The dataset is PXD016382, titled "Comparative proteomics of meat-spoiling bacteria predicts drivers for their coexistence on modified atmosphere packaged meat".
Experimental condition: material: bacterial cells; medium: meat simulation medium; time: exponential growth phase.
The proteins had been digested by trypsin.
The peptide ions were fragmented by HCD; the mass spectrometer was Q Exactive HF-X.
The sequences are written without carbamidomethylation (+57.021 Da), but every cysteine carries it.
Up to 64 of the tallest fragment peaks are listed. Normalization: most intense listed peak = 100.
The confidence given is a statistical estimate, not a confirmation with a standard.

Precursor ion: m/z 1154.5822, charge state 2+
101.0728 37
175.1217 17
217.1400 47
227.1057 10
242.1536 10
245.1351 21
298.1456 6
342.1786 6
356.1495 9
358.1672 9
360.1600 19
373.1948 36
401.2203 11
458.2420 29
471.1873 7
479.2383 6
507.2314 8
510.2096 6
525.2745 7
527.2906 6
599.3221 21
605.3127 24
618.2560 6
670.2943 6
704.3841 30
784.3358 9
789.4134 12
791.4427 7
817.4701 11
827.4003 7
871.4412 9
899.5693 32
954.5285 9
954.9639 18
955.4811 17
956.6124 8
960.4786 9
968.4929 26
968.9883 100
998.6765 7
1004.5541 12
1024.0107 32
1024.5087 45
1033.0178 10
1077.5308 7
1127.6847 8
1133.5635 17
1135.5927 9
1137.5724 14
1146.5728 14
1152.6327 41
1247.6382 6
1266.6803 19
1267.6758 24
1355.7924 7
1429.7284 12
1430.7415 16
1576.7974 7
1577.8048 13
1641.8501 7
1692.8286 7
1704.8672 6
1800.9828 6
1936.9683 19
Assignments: y1 +R = 175.1217; y3 +PE = 401.2203; y4 +G = 458.2420; y5 +F = 605.3127; y6 +V = 704.3841; y7 +I = 817.4701; y8 +H = 954.5285; y10 +PT = 1152.6327; y11 +N = 1266.6803; y12 +Y = 1429.7284; y13 +F = 1576.7974; y16 2+ +PFD = 968.4929; b2 +MI = 245.1351; b3 +Q = 373.1948; y10-NH3 = 1135.5927; y17-NH3 2+ = 1024.0107; a2 = 217.1400; internal PFD = 360.1600; internal PFDF = 507.2314; internal PFDFY = 670.2943; internal PFDFYN = 784.3358; imm. Q = 101.0728; y17-NH3 2+ 13C = 1024.5087; y11 13C = 1267.6758; y12 13C = 1430.7415; y13 13C = 1577.8048
Match: MIQPFDFYNPTHIVFGPER (prob. 99%)
PTMs: none
Chemical formula: C109H154N26O28S
Theoretical neutral mass: 2307.1147 Da
Neutral mass: 2307.150 Da
Stretches of unproven order: M1-I2, P4-D6, P10-T11, P17-E18